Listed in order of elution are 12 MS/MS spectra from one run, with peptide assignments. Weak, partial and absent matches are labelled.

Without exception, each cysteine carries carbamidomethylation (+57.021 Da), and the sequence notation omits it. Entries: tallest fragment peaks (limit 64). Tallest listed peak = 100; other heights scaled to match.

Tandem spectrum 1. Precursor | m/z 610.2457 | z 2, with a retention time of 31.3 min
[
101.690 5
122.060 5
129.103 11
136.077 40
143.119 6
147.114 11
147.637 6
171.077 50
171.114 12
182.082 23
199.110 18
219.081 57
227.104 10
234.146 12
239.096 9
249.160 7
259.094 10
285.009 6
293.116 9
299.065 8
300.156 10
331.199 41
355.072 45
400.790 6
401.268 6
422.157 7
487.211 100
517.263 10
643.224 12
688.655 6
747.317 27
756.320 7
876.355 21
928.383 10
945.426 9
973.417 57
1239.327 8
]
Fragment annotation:
147.114: y1 +K
234.146: y2 +S
331.199: y3 +P
517.263: y5 +GE
747.317: y7 +DD
876.355: y8 +E
973.417: y9 +P
487.211: y9++
129.103: y1-H2O
219.081: a2
199.110: internal PE-CO
227.104: internal PE
643.224: internal PEDDGE
Best candidate: DMPEDDGEPSK [99%]
Modified residues: none | Chemical formula: C48H74N12O23S

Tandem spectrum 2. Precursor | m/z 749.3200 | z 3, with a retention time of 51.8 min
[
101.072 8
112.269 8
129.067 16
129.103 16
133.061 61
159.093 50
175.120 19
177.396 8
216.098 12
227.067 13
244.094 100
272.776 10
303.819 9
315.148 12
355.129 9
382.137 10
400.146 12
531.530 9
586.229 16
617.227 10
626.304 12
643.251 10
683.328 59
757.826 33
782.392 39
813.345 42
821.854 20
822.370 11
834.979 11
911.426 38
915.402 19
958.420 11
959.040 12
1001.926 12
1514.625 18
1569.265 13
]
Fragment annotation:
175.120: y1 +R
626.304: y5
683.328: y6 +G
782.392: y7 +V
911.426: y8 +E
1514.625: y14
757.826: y14++
821.854: y15++ +Q
958.420: y17++ +SW
1001.926: y18++ +S
244.094: b2 +DQ
813.345: y15-NH3++
227.067: b2-NH3
400.146: b4-H2O
586.229: b5-H2O
216.098: a2
315.148: internal WQ
101.072: immonium Q
159.093: immonium W
Best candidate: DQSSWQN[Deamidated]SDASQEVGGHQER [50%]; or DQSSWQNSDASQ[Deamidated]EVGGHQER [40%]

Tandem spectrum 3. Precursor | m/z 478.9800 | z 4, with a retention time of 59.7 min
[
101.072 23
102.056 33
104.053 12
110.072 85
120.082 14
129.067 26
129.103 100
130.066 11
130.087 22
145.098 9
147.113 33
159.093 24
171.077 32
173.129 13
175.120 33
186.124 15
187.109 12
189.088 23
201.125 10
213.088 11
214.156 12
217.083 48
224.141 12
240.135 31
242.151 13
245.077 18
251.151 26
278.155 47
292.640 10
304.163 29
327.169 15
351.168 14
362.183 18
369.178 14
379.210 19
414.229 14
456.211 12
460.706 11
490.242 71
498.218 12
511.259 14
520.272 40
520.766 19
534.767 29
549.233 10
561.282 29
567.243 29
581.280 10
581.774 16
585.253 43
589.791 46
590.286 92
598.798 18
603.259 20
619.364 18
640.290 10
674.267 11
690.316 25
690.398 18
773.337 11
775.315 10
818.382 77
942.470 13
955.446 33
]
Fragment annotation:
175.120: y1 +R
304.163: y2 +E
490.242: y3 +W
561.282: y4 +A
690.316: y5 +E
818.382: y6 +Q
955.446: y7 +H
534.767: y8++ +L
598.798: y9++ +Q
603.259: b5
589.791: y9-H2O++
590.286: y9-NH3++
240.135: b2-H2O
369.178: b3-H2O
498.218: b4-H2O
585.253: b5-H2O
102.056: a1
173.129: internal SI-CO
189.088: internal ES-CO
201.125: internal SI
214.156: internal IQ-CO
217.083: internal ES
242.151: internal IQ
251.151: internal LH
379.210: internal QLH
101.072: immonium Q
110.072: immonium H
159.093: immonium W
Best candidate: EKEESIQLHQEAWER isolated at M+1 [75%]; or EKEESIQ[Deamidated]LHQEAWER [15%]

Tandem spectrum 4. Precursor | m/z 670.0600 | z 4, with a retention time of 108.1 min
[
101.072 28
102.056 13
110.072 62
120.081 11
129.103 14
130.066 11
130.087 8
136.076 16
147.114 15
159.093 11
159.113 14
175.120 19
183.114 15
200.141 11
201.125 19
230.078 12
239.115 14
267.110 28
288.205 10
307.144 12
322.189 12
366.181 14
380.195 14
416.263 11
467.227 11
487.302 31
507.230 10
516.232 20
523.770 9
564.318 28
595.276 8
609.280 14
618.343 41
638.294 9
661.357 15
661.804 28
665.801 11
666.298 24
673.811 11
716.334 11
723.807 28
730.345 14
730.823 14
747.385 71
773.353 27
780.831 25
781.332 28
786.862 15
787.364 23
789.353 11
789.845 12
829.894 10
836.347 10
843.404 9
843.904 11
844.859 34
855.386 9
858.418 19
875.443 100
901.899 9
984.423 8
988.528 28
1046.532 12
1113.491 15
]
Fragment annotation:
175.120: y1 +R
288.205: y2 +L
416.263: y3 +Q
487.302: y4 +A
618.343: y5 +M
747.385: y6 +E
875.443: y7 +Q
988.528: y8 +L
267.110: b2 +HE
380.195: b3 +I
467.227: b4 +S
516.232: b10++
609.280: b11++ +W
666.298: b12++ +N
723.807: b13++ +D
780.831: b14++ +N
901.899: b16++ +Q[Deamidated]L
858.418: y7-NH3
855.386: b8-H2O
507.230: b10-H2O++
836.347: b15-H2O++
239.115: a2
665.801: p-NH3++++
183.114: internal IS-H2O
201.125: internal IS
230.078: internal ND
101.072: immonium Q
102.056: immonium E
110.072: immonium H
159.093: immonium W
781.332: b14++ isotope
Best candidate: HEISPGHDGTWNDNQ[Deamidated]LQEMAQLR [50%]; or HEISPGHDGTWNDN[Deamidated]QLQEMAQLR [30%]; or HEISPGHDGTWNDNQLQEMAQLR isolated at M+1 [15%]

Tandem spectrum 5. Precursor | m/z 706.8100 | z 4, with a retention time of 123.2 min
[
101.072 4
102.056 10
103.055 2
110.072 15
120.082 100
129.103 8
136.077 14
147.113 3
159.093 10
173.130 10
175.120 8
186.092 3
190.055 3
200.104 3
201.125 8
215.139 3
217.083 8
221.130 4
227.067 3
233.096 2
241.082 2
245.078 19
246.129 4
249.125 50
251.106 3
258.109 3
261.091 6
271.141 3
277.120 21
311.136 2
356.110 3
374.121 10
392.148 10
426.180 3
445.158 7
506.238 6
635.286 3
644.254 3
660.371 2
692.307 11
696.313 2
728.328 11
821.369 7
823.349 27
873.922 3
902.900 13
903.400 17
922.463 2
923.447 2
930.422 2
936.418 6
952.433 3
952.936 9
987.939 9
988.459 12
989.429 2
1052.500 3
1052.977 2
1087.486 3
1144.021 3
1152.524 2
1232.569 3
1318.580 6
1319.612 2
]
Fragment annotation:
175.120: y1 +R
506.238: y4 +AME
635.286: y5 +E
692.307: y6 +G
823.349: y7 +M
936.418: y8 +I
1318.580: y12
728.328: y13++ +H
821.369: y14++ +W
902.900: y15++ +Y
952.433: y16++ +V
987.939: y17++ +A
1152.524: y20++ +EAQ[Deamidated]
277.120: b2 +FE
392.148: b3 +D
1144.021: y20-NH3++
249.125: a2
217.083: internal ED-CO
227.067: internal ED-H2O
233.096: internal ME-CO
245.078: internal ED
258.109: internal GEA
261.091: internal ME
356.110: internal EDE-H2O
374.121: internal EDE
445.158: internal DEEA
102.056: immonium E
110.072: immonium H
120.082: immonium F
136.077: immonium Y
159.093: immonium W
903.400: y15++ isotope
Best candidate: FEDEEAQ[Deamidated]AVYWHSSAHIMGEAMER [65%]; or FEDEEAQAVYWHSSAHIMGEAMER isolated at M+1 [30%]

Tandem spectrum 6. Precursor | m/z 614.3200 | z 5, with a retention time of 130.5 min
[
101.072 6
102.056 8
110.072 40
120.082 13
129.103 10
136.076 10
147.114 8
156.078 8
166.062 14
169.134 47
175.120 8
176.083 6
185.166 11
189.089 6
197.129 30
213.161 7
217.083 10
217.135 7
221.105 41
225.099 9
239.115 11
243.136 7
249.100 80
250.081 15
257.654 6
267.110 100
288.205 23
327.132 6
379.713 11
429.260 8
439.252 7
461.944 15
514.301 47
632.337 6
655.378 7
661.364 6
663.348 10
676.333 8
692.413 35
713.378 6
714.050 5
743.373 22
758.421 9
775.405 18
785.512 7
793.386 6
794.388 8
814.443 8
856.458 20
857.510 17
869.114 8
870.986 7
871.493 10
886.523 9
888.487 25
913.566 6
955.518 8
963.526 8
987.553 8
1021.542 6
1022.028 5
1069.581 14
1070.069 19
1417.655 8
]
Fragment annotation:
175.120: y1 +R
288.205: y2 +L
514.301: y4 +PE
257.654: y4++
661.364: y5 +F
758.421: y6 +P
379.713: y6++
886.523: y7 +K
692.413: y11++
461.944: y11+++
814.443: y13++ +ED
870.986: y14++ +L
1021.542: y17++ +DN[Deamidated]A
1070.069: y18++ +P
869.114: y22+++
267.110: b2 +EH
955.518: y16-NH3++
249.100: b2-H2O
102.056: a1
239.115: a2
169.134: internal PV-CO
185.166: internal VI-CO
189.089: internal ES-CO
197.129: internal PV
213.161: internal VI
217.083: internal ES
225.099: internal SH
243.136: internal IE
663.348: internal PVIESH
110.072: immonium H
120.082: immonium F
871.493: y14++ isotope
Best candidate: EHPVIESHPDN[Deamidated]ALEDLRLDKPFPELR [70%]; or EHPVIESHPDNALEDLRLDKPFPELR isolated at M+1 [25%]

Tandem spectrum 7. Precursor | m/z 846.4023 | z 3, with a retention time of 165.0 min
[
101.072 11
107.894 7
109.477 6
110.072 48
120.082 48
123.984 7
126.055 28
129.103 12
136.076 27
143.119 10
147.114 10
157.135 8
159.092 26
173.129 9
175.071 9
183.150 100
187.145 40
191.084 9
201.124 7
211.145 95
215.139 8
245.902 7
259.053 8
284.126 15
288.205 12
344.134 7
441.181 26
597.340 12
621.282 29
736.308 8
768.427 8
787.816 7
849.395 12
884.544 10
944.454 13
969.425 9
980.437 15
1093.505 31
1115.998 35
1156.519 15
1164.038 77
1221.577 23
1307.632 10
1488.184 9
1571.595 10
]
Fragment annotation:
147.114: y1 +K
621.282: y4 +CWQ
736.308: y5 +D
849.395: y6 +L
980.437: y7 +M
1093.505: y8 +L
1221.577: y9 +Q
1164.038: y19++
211.145: b2 +LP
129.103: y1-H2O
183.150: a2
441.181: internal PPMD
101.072: immonium Q
110.072: immonium H
159.092: immonium W
Best candidate: LPPPMDCPSALHQLMLDCWQK [85%]; or another sequence or form [15%]
Modified residues: only the fixed ones | Chemical formula: C111H173N29O31S4

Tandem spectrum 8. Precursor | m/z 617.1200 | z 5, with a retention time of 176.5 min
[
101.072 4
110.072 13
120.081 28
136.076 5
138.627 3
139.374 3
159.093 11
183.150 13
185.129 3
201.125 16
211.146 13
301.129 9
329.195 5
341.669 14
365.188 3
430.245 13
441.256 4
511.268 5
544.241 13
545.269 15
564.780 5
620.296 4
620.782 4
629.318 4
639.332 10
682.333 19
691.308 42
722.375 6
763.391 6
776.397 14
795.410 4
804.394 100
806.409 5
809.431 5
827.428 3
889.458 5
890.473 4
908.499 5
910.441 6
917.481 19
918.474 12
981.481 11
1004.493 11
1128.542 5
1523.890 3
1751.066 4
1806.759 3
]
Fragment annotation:
329.195: y3 +PGR
430.245: y4 +T
545.269: y5 +D
682.333: y6 +H
341.669: y6++
795.410: y7 +L
910.441: y8 +D
981.481: y9 +A
1128.542: y10 +F
564.780: y10++
763.391: y14++
827.428: y15++ +Q
889.458: y23+++
544.241: b4
691.308: b5 +F
804.394: b6 +L
917.481: b7 +I
620.296: y11-NH3++
776.397: a6
183.150: internal IP-CO
211.146: internal IP
301.129: internal YH
511.268: internal PIYH
639.332: internal PIYHQ
101.072: immonium Q
110.072: immonium H
120.081: immonium F
136.076: immonium Y
Best candidate: EREEFLIPIYHQVAVQFADLHDTPGR isolated at M+1 [90%]
Modified residues: none | Chemical formula: C140H210N38O41

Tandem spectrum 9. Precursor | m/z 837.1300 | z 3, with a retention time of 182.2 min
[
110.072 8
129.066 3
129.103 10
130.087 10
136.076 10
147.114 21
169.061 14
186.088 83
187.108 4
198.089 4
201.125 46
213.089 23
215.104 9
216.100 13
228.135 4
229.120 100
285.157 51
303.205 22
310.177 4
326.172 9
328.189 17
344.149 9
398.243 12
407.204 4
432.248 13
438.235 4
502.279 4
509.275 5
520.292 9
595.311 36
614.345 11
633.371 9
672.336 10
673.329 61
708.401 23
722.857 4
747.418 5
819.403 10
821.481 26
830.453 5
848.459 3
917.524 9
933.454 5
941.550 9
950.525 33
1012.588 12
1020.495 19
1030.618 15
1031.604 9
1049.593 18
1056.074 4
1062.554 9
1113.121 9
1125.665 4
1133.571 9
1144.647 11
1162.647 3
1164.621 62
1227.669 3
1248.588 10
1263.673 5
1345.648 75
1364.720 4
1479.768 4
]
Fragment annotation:
147.114: y1 +K
303.205: y3 +GV
432.248: y4 +E
595.311: y5 +Y
708.401: y6 +I
821.481: y7 +L
950.525: y8 +E
1049.593: y9 +V
1164.621: y10 +D
1479.768: y13 +N[Deamidated]TV
1113.121: y20++
1162.647: y21++ +V
186.088: b2 +GQ
285.157: b3 +V
398.243: b4 +L
917.524: b9
1030.618: b10 +L
129.103: y1-H2O
130.087: y1-NH3
169.061: b2-NH3
187.108: internal VD-CO
201.125: internal TV
215.104: internal VD
228.135: internal QV
229.120: internal LN[Deamidated]
344.149: internal DVE
407.204: internal PAHT
520.292: internal PAHTL
633.371: internal PAHTLL
110.072: immonium H
136.076: immonium Y
Best candidate: GQVLPAHTLLN[Deamidated]TVDVELIYEGVK [70%]; or GQVLPAHTLLNTVDVELIYEGVK isolated at M+1 [30%]

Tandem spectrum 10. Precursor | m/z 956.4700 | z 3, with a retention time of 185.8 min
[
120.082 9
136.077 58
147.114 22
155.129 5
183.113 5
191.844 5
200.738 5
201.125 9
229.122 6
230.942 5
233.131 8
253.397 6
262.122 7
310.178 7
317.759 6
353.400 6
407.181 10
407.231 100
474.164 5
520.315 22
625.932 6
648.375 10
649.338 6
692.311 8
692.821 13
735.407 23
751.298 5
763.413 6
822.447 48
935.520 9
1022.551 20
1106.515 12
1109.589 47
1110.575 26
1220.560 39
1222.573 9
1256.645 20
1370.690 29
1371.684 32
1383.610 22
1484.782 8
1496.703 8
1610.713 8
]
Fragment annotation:
147.114: y1 +K
310.178: y2 +Y
407.231: y3 +P
520.315: y4 +L
648.375: y6 +GA
735.407: y7 +S
822.447: y8 +S
935.520: y9 +L
1022.551: y10 +S
1109.589: y11 +S
1256.645: y12 +F
1371.684: y13 +N[Deamidated]
1484.782: y14 +L
229.122: b2 +DL
649.338: b6
1106.515: b10
1220.560: b11 +N
1383.610: b12 +Y
692.311: b12++
1496.703: b13 +L
1222.573: b23-NH3++
201.125: a2
120.082: immonium F
136.077: immonium Y
Best candidate: DLPHSVIDNDNYLN[Deamidated]FSSLSSGALPYK [90%]; or DLPHSVIDNDNYLNFSSLSSGALPYK isolated at M+1 [5%]
Modified residues: deamidation on N14 | Chemical formula: C128H191N31O44

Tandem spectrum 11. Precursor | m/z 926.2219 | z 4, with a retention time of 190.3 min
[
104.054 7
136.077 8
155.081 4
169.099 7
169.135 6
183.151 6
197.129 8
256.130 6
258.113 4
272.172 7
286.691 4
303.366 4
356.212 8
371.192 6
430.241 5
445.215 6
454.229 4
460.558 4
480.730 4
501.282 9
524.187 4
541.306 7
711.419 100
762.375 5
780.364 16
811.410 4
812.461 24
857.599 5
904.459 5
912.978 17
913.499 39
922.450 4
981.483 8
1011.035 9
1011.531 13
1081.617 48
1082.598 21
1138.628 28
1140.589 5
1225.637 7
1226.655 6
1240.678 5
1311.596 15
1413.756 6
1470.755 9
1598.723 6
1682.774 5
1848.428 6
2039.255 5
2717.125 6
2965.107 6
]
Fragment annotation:
272.172: y2 +PR
430.241: y4 +SA
501.282: y5 +A
711.419: y7 +PL
356.212: y7++
812.461: y8 +T
913.499: y9 +T
1081.617: y11 +PA
541.306: y11++
1138.628: y12 +G
1225.637: y13 +S
1413.756: y15 +ST
1470.755: y16 +G
912.978: y20++
1011.035: y22++ +PV
780.364: b6
1311.596: b11
904.459: y20-NH3++
155.081: internal GP
169.099: internal AP
169.135: internal PV-CO
197.129: internal PV
256.130: internal PAS
371.192: internal AELG
445.215: internal LMAE
104.054: immonium M
136.077: immonium Y
1011.531: y22++ isotope
Best candidate: MDKEYLSLMAELGEAPVPASVGSTSGPATTPLASAPR [90%]
Modified residues: none | Chemical formula: C160H261N41O55S2

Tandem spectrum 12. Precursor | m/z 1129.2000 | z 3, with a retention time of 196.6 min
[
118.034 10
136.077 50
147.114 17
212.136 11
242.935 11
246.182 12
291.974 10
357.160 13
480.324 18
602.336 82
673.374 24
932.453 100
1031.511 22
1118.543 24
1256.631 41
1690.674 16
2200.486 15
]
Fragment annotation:
147.114: y1 +K
246.182: y2 +V
602.336: y5 +PCV
673.374: y6 +A
932.453: y9 +GSD
1031.511: y10 +V
1118.543: y11 +S
480.324: b5
1256.631: b13
357.160: internal PCV
136.077: immonium Y
Best candidate: VGLPIGQGGFGCIYLADMN[Deamidated]SSESVGSDAPCVVK [60%]; or VGLPIGQ[Deamidated]GGFGCIYLADMNSSESVGSDAPCVVK [25%]; or another sequence or form [15%]

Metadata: This one is from Homo sapiens. Sample details: strain: HMEC; material: cell line. Digest: trypsin. Fragmented by HCD.